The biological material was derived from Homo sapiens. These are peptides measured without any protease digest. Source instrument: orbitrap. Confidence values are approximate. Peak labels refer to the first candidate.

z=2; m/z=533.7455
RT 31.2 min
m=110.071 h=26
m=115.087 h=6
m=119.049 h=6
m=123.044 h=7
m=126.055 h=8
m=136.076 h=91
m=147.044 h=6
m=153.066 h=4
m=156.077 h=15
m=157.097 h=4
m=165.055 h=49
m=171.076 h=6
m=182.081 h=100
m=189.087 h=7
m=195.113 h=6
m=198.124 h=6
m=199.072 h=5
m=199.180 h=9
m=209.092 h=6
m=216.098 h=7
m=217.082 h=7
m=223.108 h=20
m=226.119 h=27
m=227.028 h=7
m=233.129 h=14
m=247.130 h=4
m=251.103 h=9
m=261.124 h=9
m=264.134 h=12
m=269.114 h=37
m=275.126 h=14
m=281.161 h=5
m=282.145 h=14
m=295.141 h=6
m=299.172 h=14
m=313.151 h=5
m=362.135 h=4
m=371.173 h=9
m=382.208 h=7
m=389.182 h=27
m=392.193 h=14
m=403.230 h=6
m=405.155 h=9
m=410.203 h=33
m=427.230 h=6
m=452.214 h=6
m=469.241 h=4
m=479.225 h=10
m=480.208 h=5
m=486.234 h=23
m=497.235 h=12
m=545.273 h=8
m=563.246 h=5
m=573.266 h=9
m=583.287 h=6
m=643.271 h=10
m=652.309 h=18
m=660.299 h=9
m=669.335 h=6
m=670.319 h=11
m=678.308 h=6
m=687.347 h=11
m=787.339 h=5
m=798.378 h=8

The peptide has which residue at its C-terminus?
That is tyrosine (Y).

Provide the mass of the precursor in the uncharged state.
A neutral mass of 1065.476 Da follows from (m/z − 1.00728) × 2.

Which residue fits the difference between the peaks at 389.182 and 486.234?
The gap comes to 97.052. The residue that fits is proline (P), residue mass 97.053.

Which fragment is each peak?
182.081 y1 +Y | 269.114 y2 +S | 678.308 y6 | 261.124 b2 +YP | 389.182 b3 +Q | 486.234 b4 +P | 583.287 b5 +P | 670.319 b6 +S | 798.378 b7 +Q | 251.103 y2-H2O | 563.246 y5-H2O | 660.299 y6-H2O | 371.173 b3-H2O | 652.309 b6-H2O | 233.129 a2 | 195.113 int PP | 198.124 int PQ-CO | 216.098 int SQ | 226.119 int PQ | 264.134 int PPS-H2O | 282.145 int PPS | 295.141 int PSQ-H2O | 313.151 int PSQ | 410.203 int QPPS | 497.235 int PPSQS | 136.076 immonium Y

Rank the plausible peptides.
YPQPPSQSY
Posterior probability: 99%

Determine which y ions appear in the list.
y1, y2 and y6.

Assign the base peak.
Ion: y1. m/z: 182.081. Corresponds to the last residue (Y), charge 1+.